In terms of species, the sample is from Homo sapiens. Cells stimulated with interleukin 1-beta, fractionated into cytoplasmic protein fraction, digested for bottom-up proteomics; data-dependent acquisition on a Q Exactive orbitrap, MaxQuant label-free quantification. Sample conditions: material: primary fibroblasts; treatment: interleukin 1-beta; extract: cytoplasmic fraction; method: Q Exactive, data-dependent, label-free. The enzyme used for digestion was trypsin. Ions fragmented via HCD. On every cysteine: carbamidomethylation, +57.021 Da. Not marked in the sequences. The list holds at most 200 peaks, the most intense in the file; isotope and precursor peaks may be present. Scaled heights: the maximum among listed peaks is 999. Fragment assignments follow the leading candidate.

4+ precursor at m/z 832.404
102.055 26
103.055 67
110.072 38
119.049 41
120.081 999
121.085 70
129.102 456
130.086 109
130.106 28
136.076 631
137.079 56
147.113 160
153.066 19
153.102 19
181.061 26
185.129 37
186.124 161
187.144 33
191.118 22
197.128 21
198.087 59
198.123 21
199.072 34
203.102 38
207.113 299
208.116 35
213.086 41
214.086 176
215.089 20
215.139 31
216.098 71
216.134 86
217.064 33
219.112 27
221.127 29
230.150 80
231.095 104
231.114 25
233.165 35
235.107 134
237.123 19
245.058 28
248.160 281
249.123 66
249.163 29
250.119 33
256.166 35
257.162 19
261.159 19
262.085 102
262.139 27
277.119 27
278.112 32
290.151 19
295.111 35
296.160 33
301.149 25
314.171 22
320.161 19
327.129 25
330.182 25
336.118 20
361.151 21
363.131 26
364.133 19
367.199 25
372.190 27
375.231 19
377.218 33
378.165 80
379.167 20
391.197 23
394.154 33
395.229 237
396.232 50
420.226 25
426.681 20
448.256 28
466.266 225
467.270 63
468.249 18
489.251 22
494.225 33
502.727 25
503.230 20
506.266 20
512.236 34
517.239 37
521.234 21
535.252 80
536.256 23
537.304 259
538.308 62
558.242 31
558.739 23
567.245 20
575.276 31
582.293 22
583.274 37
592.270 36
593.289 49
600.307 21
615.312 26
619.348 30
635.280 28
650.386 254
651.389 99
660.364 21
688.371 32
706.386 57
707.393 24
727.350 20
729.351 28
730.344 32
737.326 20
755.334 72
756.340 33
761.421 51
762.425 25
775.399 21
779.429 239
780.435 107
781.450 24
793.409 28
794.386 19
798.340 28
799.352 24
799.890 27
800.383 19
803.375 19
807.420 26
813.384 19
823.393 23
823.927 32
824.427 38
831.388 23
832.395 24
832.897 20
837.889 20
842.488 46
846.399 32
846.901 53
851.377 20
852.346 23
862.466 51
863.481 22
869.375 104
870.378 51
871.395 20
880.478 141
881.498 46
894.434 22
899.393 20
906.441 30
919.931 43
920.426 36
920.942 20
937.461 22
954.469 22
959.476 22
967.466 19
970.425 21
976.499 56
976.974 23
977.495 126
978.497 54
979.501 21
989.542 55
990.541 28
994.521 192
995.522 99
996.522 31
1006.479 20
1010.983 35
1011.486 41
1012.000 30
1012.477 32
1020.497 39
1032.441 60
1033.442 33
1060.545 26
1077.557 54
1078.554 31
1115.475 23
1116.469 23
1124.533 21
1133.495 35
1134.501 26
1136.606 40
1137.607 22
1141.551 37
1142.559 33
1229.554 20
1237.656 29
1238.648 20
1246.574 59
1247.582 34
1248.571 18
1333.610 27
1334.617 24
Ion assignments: 147.113 y1 | 248.160 y2 | 395.229 y3 | 466.266 y4 | 537.304 y5 | 650.386 y6 | 779.429 y7 | 880.478 y8 | 994.521 y9 | 1141.551 y10 | 235.107 b2 | 420.226 b4 | 535.252 b5 | 592.270 b6 | 755.334 b7 | 869.375 b8 | 1032.441 b9 | 1133.495 b10 | 567.245 b10++ | 1246.574 b11 | 1333.610 b12 | 846.399 b15++ | 919.931 b16++ | 729.351 b19+++ | 129.102 y1-H2O | 130.086 y1-NH3 | 230.150 y2-H2O | 377.218 y3-H2O | 448.256 y4-H2O | 761.421 y7-H2O | 862.466 y8-H2O | 977.495 y9-NH3 | 489.251 y9-NH3++ | 1077.557 y10-CH4SO | 1124.533 y10-NH3 | 517.239 b5-H2O | 737.326 b7-H2O | 852.346 b8-NH3 | 426.681 b8-NH3++ | 1115.475 b10-H2O | 1116.469 b10-NH3 | 558.242 b10-H2O++ | 1229.554 b11-NH3 | 837.889 b15-NH3++ | 967.466 b17-H2O++ | 1010.983 b18-H2O++ | 207.113 a2 | 185.129 int LA | 186.124 int GK | 187.144 int TL-CO | 191.118 int AF-CO | 197.128 int TL-H2O | 198.087 int NT-H2O | 198.123 int SK-H2O | 203.102 int TE-CO | 213.086 int TE-H2O | 215.139 int TL | 216.098 int NT | 216.134 int SK | 219.112 int AF | 221.127 int FT-CO | 231.095 int TE | 231.114 int FT-H2O | 233.165 int FL-CO | 249.123 int FT | 250.119 int YN-CO | 256.166 int LAA | 257.162 int AGK | 261.159 int FL | 262.085 int M(+15.99)N | 277.119 int EF | 278.112 int YN | 290.151 int AAF | 295.111 int FM(+15.99) | 296.160 int ELA-H2O | 301.149 int GKD | 314.171 int ELA | 320.161 int AFT | 336.118 int DGY | 363.131 int M(+15.99)NT | 372.190 int AGKD | 378.165 int TEF | 391.197 int AAFT | 102.055 Imm-E | 120.081 Imm-F | 136.076 Imm-Y | 121.085 Imm-F isotope | 130.106 y1-H2O isotope | 137.079 Imm-Y isotope | 208.116 a2 isotope | 249.163 y2 isotope | 379.167 int TEF isotope | 396.232 y3 isotope | 467.270 y4 isotope | 536.256 b5 isotope | 538.308 y5 isotope | 558.739 b10-H2O++ isotope | 651.389 y6 isotope | 756.340 b7 isotope | 762.425 y7-H2O isotope | 780.435 y7 isotope | 846.901 b15++ isotope | 870.378 b8 isotope | 920.426 b16++ isotope | 978.497 y9-NH3 isotope | 979.501 y9-NH3 2nd isotope | 995.522 y9 isotope | 996.522 y9 2nd isotope | 1011.486 b18-H2O++ isotope | 1033.442 b9 isotope | 1078.554 y10-CH4SO isotope | 1134.501 b10 isotope | 1142.559 y10 isotope | 1247.582 b11 isotope | 1334.617 b12 isotope
Interpretation: YAGKDGYNYTLSKTEFLSFM(+15.99)NTELAAFTK - 0.99
Modifications: oxidation on M20; Chemical formula: C152H224N34O48S; Calculated mass: 3325.5853 Da; Matched intensity: 78%; Protein's organism: Homo sapiens; Neutral mass: 3325.587 Da; Stretches of unproven order: Y1-A2, G3-K4, K13-E15, L17-F19